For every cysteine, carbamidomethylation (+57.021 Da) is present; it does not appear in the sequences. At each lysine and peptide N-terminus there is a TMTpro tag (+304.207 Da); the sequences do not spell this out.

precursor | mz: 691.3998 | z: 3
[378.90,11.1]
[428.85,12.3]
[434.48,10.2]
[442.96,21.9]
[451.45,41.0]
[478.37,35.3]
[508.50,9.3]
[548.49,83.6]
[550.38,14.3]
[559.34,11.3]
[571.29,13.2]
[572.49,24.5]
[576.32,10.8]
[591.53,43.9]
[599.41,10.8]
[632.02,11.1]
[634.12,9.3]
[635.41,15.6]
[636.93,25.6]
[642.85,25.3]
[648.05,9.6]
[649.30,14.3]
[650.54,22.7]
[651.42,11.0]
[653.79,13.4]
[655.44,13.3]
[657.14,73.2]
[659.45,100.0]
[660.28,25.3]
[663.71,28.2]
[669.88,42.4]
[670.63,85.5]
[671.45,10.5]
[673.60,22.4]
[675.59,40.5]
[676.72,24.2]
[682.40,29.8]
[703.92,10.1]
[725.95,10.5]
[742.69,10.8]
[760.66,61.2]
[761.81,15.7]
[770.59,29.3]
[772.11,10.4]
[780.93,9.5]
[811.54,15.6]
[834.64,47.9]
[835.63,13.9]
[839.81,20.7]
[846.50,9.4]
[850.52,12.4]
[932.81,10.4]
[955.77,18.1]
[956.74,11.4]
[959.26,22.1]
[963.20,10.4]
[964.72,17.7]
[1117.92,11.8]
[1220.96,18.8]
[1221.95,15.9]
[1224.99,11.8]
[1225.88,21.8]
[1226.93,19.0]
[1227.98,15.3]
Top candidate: SVAHGQAPEMPLVK [0.99]
Modifications: only the fixed ones
Formula: C80[13C]14H156N20[15N]4O25S
Calculated mass: 2071.1745 Da
Error: +1.5 ppm
Cleavages seen: 8 of 13
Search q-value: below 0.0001
Taxon: Homo sapiens
Residues the ladder does not order: S1-G5, P8-E9
Fragment assignments: {"378.90": "b5^2", "442.96": "b6^2", "451.45": "y1", "478.37": "b7^2", "550.38": "y2", "559.34": "y7^2", "591.53": "b9^2", "657.14": "b10^2", "663.71": "y3", "742.69": "y4-H2O", "760.66": "y4", "761.81": "y4 M+1", "811.54": "b13^2", "955.77": "b7", "956.74": "b7 M+1", "1117.92": "y7"}

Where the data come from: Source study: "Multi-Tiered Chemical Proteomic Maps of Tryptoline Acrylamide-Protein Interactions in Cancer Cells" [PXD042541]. Sampled organism(s): Homo sapiens. Experimental condition: strain: Ramos; material: cells. Peptides were produced with trypsin as the protease. For these spectra the fragmentation method was CID. Fragment m/z values are accurate only to about 0.5.